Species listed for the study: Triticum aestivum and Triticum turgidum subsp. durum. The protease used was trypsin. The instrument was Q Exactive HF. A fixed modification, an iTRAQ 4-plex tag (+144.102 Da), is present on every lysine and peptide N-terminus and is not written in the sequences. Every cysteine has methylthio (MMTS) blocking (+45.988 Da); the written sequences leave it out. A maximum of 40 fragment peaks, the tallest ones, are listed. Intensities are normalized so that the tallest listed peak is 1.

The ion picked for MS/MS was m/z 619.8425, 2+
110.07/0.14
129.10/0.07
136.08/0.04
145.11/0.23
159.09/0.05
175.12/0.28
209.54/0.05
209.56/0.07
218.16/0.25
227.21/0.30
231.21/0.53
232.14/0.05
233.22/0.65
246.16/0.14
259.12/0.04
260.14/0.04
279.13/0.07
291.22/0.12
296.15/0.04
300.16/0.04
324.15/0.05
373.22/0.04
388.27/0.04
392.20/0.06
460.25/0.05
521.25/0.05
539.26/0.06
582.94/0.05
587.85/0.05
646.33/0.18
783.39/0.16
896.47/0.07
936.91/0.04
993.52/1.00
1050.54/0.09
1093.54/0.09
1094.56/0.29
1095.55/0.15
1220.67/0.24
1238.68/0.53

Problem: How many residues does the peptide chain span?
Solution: 9 residues.

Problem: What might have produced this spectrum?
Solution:
- TPLHWAVDR, probability 0.99

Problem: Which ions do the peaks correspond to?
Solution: 175.12 -> y1; 460.25 -> y4; 646.33 -> y5; 783.39 -> y6; 392.20 -> y6++; 896.47 -> y7; 993.52 -> y8; 246.16 -> b1; 218.16 -> a1; 1238.68 -> parent; 110.07 -> imm. H; 159.09 -> imm. W; 145.11 -> whole tag

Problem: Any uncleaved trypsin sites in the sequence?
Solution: It has none.

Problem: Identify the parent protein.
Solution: ACB domain-containing protein (TRITD_2Av1G288820, A0A9R1P9I3, Triticum turgidum), residues 240 to 248; the same sequence is also encoded elsewhere (other genes: 6).

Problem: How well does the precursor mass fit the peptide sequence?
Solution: A theoretical m/z of 619.8417 puts the error at +1.2 ppm.